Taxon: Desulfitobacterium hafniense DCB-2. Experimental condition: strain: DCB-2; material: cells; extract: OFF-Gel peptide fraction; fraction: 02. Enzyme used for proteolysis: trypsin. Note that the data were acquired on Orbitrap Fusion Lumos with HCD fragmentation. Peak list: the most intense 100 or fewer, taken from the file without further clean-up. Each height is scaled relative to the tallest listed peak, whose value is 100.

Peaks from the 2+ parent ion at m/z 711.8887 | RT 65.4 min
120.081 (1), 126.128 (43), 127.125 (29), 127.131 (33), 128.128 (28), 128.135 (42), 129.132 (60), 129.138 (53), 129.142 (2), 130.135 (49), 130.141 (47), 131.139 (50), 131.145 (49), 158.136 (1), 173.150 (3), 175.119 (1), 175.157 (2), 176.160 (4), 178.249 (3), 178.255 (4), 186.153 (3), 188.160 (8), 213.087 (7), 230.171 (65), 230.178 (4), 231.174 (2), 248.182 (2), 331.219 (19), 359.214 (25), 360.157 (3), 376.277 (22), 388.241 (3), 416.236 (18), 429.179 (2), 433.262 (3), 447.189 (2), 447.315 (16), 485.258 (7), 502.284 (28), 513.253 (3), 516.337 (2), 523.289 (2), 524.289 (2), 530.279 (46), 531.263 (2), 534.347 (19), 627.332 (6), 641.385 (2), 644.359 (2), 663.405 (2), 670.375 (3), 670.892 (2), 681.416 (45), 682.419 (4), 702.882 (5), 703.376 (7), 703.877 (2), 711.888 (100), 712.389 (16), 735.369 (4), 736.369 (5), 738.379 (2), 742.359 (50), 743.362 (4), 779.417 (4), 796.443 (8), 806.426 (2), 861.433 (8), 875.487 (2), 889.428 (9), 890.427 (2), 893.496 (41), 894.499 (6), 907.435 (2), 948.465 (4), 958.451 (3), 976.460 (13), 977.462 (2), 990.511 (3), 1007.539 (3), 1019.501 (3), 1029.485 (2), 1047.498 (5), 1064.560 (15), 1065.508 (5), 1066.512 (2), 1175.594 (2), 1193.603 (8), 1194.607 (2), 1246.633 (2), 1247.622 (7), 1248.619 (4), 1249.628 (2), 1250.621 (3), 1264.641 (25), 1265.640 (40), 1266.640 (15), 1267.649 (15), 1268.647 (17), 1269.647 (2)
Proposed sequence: (+229.16)-EGNPDFSAK(+229.16)
ID confidence: confident, 99%
Mods: a TMT 6/10/11-plex tag on the N-terminus and a TMT 6/10/11-plex tag on K9 | Cleavages seen: 8 of 8 | From protein: Iron-sulfur cluster carrier protein (Dhaf_1985, B8FRB0) | Protein's organism: Desulfitobacterium hafniense | Stretches of unproven order: none
Peaks accounted for:
ion	m/z
F immonium	120.081
reporter	126.128
reporter	127.125
reporter	127.131
reporter	128.128
reporter	128.135
reporter	129.132
reporter	129.138
reporter	129.142
reporter	130.135
reporter	130.141
reporter	131.139
reporter	131.145
PD internal	213.087
cleaved tag	230.171
cleaved tag+i	231.174
a1	331.219
b1	359.214
PDF internal	360.157
y1	376.277
a2	388.241
b2	416.236
PDFS internal	447.189
y2	447.315
a3	502.284
b3-NH3	513.253
y3-H2O	516.337
b3	530.279
y3	534.347
b4	627.332
y4-H2O	663.405
y4	681.416
y4+i	682.419
p-H2O²⁺	702.882
p-NH3²⁺	703.376
p-NH3²⁺+i	703.877
p²⁺	711.888
p²⁺+i	712.389
b5	742.359
b5+i	743.362
y5-NH3	779.417
y5	796.443
a6	861.433
y6-H2O	875.487
b6	889.428
b6+i	890.427
y6	893.496
y6+i	894.499
a7	948.465
b7-H2O	958.451
b7	976.460
b7+i	977.462
y7-NH3	990.511
y7	1007.539
a8	1019.501
b8-H2O	1029.485
b8	1047.498
y8	1064.560